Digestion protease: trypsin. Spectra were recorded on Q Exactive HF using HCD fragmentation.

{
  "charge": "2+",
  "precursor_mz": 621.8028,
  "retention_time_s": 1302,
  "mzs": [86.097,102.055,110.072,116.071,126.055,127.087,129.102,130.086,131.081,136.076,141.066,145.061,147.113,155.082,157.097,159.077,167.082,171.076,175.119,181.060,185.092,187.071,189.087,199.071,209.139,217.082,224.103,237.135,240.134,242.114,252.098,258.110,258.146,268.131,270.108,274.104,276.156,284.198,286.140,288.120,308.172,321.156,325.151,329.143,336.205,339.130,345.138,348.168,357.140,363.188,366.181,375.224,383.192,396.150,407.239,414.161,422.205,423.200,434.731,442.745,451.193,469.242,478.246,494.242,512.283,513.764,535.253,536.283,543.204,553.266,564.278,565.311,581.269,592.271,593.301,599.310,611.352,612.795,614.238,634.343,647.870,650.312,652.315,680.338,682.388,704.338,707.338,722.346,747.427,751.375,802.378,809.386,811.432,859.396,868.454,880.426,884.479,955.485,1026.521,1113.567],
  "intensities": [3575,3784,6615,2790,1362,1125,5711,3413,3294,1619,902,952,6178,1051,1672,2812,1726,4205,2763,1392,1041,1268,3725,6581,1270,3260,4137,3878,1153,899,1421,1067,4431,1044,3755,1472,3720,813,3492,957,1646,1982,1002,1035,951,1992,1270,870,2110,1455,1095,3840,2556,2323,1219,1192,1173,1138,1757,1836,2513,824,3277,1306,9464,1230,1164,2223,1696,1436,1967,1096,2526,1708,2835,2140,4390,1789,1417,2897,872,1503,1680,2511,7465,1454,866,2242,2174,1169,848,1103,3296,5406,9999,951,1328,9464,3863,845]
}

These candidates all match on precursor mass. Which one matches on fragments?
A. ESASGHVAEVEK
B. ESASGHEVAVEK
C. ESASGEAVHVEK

The answer is C. The b and y ions that match come to 13 for A, 13 for B and 15 for C.

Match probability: 0.99
Peak assignments: 102.055 = a(1)+ | 110.072 = immonium H | 129.102 = y(1)-H2O+ | 130.086 = y(1)-NH3+ | 131.081 = internal SA-CO | 141.066 = internal SA-H2O | 145.061 = internal SG | 147.113 = y(1)+ | 159.077 = internal SA | 187.071 = internal GE | 189.087 = a(2)+ | 199.071 = b(2)-H2O+ | 209.139 = internal VH-CO | 217.082 = b(2)+ | 237.135 = internal VH | 258.110 = internal GEA | 258.146 = y(2)-H2O+ | 270.108 = b(3)-H2O+ | 274.104 = internal SGE | 276.156 = y(2)+ | 288.120 = b(3)+ | 308.172 = internal AVH | 336.205 = internal VHV | 345.138 = internal ASGE | 348.168 = internal HVE-H2O | 357.140 = b(4)-H2O+ | 366.181 = internal HVE | 375.224 = y(3)+ | 407.239 = internal AVHV | 414.161 = b(5)-H2O+ | 434.731 = y(8)++ | 469.242 = y(9)-H2O++ | 478.246 = y(9)++ | 512.283 = y(4)+ | 513.764 = y(10)++ | 543.204 = b(6)-H2O+ | 611.352 = y(5)+ | 612.795 = precursor-H2O++ | 614.238 = b(7)-H2O+ | 682.388 = y(6)+ | 811.432 = y(7)+ | 868.454 = y(8)+ | 955.485 = y(9)+ | 1026.521 = y(10)+